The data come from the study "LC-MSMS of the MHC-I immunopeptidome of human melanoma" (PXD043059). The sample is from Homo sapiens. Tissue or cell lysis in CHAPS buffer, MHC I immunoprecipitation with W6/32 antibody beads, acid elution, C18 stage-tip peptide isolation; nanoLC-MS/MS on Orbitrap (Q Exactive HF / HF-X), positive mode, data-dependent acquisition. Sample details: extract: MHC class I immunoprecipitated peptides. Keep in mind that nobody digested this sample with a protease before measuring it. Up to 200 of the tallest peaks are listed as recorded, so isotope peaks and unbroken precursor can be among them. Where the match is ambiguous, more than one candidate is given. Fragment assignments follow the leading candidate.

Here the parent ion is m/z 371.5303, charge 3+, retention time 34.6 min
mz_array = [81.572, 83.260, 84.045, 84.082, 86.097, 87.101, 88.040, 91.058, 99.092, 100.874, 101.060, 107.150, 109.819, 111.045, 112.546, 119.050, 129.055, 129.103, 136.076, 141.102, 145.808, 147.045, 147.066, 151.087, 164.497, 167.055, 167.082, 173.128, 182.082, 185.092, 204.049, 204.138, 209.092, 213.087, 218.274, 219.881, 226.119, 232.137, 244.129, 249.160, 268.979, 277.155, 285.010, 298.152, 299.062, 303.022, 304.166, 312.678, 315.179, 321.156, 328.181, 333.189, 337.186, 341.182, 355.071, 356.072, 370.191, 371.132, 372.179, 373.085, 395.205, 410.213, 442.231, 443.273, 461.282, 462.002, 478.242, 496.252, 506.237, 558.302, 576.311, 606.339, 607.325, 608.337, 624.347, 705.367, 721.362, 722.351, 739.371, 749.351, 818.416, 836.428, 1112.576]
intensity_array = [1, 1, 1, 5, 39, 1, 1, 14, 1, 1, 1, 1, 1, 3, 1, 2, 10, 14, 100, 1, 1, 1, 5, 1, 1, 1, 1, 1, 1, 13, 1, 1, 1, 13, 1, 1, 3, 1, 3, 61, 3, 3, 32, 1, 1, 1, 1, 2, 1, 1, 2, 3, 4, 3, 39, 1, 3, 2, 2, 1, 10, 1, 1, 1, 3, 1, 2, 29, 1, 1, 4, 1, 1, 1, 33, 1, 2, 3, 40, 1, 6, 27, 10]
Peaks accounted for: 182.082 [y1] | 395.205 [y3] | 496.252 [y4] | 624.347 [y5] | 312.678 [y5 2+] | 739.371 [y6] | 836.428 [y7] | 277.155 [b2] | 321.156 [y2-NH3] | 478.242 [y4-H2O] | 606.339 [y5-H2O] | 607.325 [y5-NH3] | 304.166 [y5-NH3 2+] | 721.362 [y6-H2O] | 722.351 [y6-NH3] | 818.416 [y7-H2O] | 249.160 [a2] | 1112.576 [precursor] | 185.092 [PD-CO internal] | 213.087 [PD internal] | 244.129 [DK internal] | 315.179 [TGR internal] | 341.182 [PDK internal] | 442.231 [PDKT internal] | 443.273 [KTGR internal] | 84.082 [imm. K-NH3] | 86.097 [imm. L/I] | 88.040 [imm. D] | 136.076 [imm. Y] | 87.101 [imm. L/I 13C]
Peptide: YIPDKTGRY
Reliability: very strong, 99%
Alternative assignments: none
PTMs: none
Error: +2.6 ppm
Matched intensity: 70%
Bonds covered: 6 of 8
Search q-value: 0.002
Protein's organism: Homo sapiens
Measured neutral mass: 1111.569 Da